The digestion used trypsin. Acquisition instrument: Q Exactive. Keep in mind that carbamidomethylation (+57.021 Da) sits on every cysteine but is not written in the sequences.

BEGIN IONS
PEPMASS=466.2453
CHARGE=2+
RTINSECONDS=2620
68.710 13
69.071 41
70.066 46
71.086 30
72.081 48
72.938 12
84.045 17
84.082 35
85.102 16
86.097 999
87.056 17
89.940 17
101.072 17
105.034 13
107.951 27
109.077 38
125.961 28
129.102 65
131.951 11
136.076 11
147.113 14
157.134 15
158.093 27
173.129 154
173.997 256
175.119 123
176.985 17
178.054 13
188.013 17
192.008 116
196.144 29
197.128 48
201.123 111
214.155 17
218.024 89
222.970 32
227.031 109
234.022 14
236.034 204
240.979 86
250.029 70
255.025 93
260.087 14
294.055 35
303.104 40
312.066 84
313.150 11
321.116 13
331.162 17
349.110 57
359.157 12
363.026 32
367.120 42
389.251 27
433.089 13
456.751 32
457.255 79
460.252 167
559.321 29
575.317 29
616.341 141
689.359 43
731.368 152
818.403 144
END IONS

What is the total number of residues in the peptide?
It has 9 residues.

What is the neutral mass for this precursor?
By the relation M = (m/z − 1.00728) × 2, M is 930.476 Da.

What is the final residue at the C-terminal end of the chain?
R = arginine.

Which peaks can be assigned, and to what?
y_1 +R at 175.119, y_4 +GVE at 460.252, y_5 +V at 559.321, y_6 +G at 616.341, y_7 +N[+0.9840] at 731.368, y_8 +S at 818.403, b_2 +IS at 201.123, y_1-NH3 at 158.093, a_2 at 173.129, int(SN[+0.9840]G) at 260.087, int(SN[+0.9840]GV) at 359.157, immonium V at 72.081, immonium E-H2O at 84.045, immonium L/I at 86.097

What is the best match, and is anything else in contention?
ISN[+0.9840]GVGVER
Certainty: 99%

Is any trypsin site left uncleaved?
No missed cleavages.

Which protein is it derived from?
Large ribosomal subunit protein bL19 (rplS, Q9HXQ2), residues 65 to 73.